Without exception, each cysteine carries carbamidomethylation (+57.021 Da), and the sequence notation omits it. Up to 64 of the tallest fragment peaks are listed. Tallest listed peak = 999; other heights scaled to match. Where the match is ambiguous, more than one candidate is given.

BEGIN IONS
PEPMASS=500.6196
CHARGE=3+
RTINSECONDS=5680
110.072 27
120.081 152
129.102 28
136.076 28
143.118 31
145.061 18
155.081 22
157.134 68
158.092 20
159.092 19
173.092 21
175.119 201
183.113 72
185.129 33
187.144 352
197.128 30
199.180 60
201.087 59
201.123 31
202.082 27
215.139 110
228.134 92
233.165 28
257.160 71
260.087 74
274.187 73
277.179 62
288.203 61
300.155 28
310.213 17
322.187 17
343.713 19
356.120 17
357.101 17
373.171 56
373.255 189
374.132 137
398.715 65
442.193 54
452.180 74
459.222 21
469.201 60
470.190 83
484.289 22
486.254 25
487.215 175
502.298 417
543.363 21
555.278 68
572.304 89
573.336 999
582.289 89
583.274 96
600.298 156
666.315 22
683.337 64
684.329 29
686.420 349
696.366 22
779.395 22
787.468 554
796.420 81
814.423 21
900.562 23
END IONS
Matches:
1. INSGDLITIAEVVR	99%
Mods: none; Formula: C65H114N18O22; Monoisotopic mass: 1498.8355 Da; Error: +1.0 ppm; Matched intensity: 81%; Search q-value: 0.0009
Fragment assignments: internal SG (145.061); internal IA-CO (157.134); y1-NH3 (158.092); internal AE-CO (173.092); y1 (175.119); internal IA (185.129); internal IT-CO (187.144); internal IT-H2O (197.128); internal AE (201.087); internal NS (202.082); internal IT (215.139); b2 (228.134); y2-NH3 (257.160); internal SGD (260.087); y2 (274.187); internal AEV (300.155); y6^2+ (343.713); internal SGDL (373.171); y3 (373.255); internal NSGD (374.132); a5 (459.222); b5-H2O (469.201); b5-NH3 (470.190); y4-H2O (484.289); b5 (487.215); y4 (502.298); a6 (572.304); y5 (573.336); b6-H2O (582.289); b6-NH3 (583.274); b6 (600.298); y6 (686.420); y7 (787.468); b8-H2O (796.420); b8 (814.423)

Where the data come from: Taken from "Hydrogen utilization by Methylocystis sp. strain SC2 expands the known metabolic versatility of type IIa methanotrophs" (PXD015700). The origin of the sample is Methylocystis hydrogenophila. Experimental condition: strain: SC2; material: cells. Protein cleavage by trypsin. Instrument used: Q Exactive.